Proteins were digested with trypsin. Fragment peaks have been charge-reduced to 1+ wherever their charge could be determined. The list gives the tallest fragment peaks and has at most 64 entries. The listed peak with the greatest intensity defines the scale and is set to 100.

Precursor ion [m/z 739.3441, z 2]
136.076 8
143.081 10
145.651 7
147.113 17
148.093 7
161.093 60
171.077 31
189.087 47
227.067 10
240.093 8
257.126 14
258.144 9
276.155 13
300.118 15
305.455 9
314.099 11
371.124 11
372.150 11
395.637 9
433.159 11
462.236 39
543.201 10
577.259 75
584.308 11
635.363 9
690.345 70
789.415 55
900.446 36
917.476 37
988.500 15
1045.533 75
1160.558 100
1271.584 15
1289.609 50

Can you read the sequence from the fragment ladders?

Charge 2+ and m/z 739.3441 put the neutral mass of the precursor at 1476.674 Da.

y-ion series, C-terminus onward, starting at 19.018 (water plus a proton):
y1 147.113: +128.095 = K
y2 276.155: +129.042 = E
y3 462.236: +186.081 = W
y4 577.259: +115.023 = D
y5 690.345: +113.086 = L/I
y6 789.415: +99.070 = V
y7 917.476: +128.061 = Q
y8 988.500: +71.024 = A
y9 1045.533: +57.033 = G
y10 1160.558: +115.025 = D
y11 1289.609: +129.051 = E
Delta mass, final y ion to intact peptide (MH+): 188.07 = possibly G + M, or S + T (order not shown)

b fragments, read from the N-terminus, starting with one proton (1.007):
b2 189.087: +188.080 = possibly G + M, or S + T (order not shown)
b4 433.159: +244.072 = possibly D + E, or M(+15.99) + P (order not shown)

Putting the steps together: [188.080 Da]EDGAQVLDWEK. This is not a full sequence. Leu and Ile weigh the same, so both are written L.

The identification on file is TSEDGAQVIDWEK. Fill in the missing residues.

TS accounts for the 188.080 gap (calc. 188.080).
Peptide mass: 1476.673 Da (calculated).

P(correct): 0.99
Assignments:
147.113 → y(1)
161.093 → a(2)
171.077 → b(2)-H2O
189.087 → b(2)
257.126 → int(GAQ)
258.144 → y(2)-H2O
276.155 → y(2)
300.118 → b(3)-H2O
372.150 → int(DGAQ)
433.159 → b(4)
462.236 → y(3)
543.201 → b(6)-H2O
577.259 → y(4)
690.345 → y(5)
789.415 → y(6)
900.446 → y(7)-NH3
917.476 → y(7)
988.500 → y(8)
1045.533 → y(9)
1160.558 → y(10)
1271.584 → y(11)-H2O
1289.609 → y(11)